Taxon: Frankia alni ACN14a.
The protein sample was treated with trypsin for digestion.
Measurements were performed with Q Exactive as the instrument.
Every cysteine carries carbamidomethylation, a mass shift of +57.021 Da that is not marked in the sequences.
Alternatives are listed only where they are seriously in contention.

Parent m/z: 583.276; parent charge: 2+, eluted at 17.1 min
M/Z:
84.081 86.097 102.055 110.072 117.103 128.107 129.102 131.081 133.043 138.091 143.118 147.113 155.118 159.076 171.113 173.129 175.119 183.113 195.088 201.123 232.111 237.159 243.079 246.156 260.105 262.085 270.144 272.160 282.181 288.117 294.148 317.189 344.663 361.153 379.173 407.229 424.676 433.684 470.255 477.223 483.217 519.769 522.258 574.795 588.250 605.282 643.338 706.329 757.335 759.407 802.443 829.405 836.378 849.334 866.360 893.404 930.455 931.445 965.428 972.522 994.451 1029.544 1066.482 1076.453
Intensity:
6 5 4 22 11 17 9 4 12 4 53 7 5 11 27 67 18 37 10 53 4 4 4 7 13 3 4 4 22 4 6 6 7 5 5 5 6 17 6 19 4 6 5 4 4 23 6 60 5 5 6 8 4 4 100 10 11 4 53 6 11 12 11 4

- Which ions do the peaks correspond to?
  immonium C(cam) (133.04) | a2 (173.13) | y1 (175.12) | b2-H2O (183.11) | b2 (201.12) | internal-VC-CO (232.11) | y2 (246.16) | internal-VC (260.11) | internal-CT (262.09) | b3-H2O (282.18) | y6-H2O(2+) (344.66) | internal-TVC (361.15) | y7-H2O(2+) (424.68) | y7(2+) (433.68) | y4 (477.22) | y8(2+) (483.22) | y5-NH3 (588.25) | y5 (605.28) | y6 (706.33) | y7-NH3 (849.33) | y7 (866.36) | y8 (965.43) | y9 (1066.48)

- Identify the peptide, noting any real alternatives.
  VTVCTQCAAR
How sure: 99%

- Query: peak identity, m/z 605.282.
  For m/z 605.282, the assignment is y5: the last 5 residues (QCAAR), charge 1+.